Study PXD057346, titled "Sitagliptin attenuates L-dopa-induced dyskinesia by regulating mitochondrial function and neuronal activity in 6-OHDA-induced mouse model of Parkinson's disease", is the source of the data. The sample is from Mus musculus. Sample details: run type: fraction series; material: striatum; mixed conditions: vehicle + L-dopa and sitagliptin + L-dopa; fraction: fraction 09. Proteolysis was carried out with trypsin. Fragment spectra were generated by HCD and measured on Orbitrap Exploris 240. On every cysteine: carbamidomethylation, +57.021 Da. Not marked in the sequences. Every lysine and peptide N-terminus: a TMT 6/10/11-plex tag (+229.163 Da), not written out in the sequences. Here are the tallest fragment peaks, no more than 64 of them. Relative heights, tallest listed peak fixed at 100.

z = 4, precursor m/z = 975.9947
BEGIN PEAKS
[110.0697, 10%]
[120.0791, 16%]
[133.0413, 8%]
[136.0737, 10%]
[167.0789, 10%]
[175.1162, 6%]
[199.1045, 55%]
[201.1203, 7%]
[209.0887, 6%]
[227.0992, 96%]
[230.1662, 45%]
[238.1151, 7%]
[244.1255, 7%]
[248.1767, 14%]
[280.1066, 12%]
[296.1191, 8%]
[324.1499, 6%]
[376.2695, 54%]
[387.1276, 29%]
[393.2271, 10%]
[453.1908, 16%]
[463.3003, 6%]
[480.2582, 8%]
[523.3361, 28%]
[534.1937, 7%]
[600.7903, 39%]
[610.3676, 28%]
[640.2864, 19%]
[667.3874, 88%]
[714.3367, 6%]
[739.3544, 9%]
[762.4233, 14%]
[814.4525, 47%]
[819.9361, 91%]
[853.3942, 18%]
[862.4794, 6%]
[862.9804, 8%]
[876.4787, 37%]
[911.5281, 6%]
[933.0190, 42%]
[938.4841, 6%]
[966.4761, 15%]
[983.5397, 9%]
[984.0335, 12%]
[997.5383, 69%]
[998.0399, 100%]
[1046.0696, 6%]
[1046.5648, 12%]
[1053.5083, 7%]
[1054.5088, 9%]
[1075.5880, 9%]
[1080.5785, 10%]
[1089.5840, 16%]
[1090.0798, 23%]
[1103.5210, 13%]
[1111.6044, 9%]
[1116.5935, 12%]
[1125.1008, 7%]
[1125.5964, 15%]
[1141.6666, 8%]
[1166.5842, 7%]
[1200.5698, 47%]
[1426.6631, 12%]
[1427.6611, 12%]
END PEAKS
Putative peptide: YSCVNLSIKDILEPSAPEPEPECFGSFK
Est. probability: 0.99
Modified residues: only the fixed ones
Calculated mass: 3899.9934 Da
Precursor mass error: -11.2 ppm
Explained intensity: 89%
Backbone bonds with an ion: 24 of 27
Species: Mus musculus
Neutral mass: 3899.950 Da
Order taken from the database: P17-E18, P19-E20, E22-C23
Fragment matches: 120.0791 is Imm-F | 133.0413 is Imm-C(cam) | 136.0737 is Imm-Y | 199.1045 is internal EP-28 | 201.1203 is internal LS | 209.0887 is internal EP-18 | 227.0992 is internal EP | 230.1662 is intact tag | 324.1499 is internal PEP | 376.2695 is y1 | 387.1276 is internal PEC | 393.2271 is b1 | 453.1908 is internal PEPE | 480.2582 is b2 | 523.3361 is y2 | 534.1937 is internal PECF | 600.7903 is y8^2 | 610.3676 is y3 | 640.2864 is b3 | 667.3874 is y4 | 739.3544 is b4 | 762.4233 is b9^2 | 814.4525 is y5 | 819.9361 is b10^2 | 853.3942 is b5 | 876.4787 is b11^2 | 933.0190 is b12^2 | 938.4841 is a6 | 966.4761 is b6 | 997.5383 is b13^2 | 998.0399 is b13^2 iso1 | 1046.0696 is b14^2 | 1046.5648 is b14^2 iso1 | 1053.5083 is b7 | 1054.5088 is b7 iso1 | 1080.5785 is b15-18^2 | 1089.5840 is b15^2 | 1090.0798 is b15^2 iso1 | 1103.5210 is y7 | 1116.5935 is b16-17^2 | 1125.1008 is b16^2 | 1125.5964 is b16^2 iso1 | 1166.5842 is b8 | 1200.5698 is y8 | 1426.6631 is y10 | 1427.6611 is y10 iso1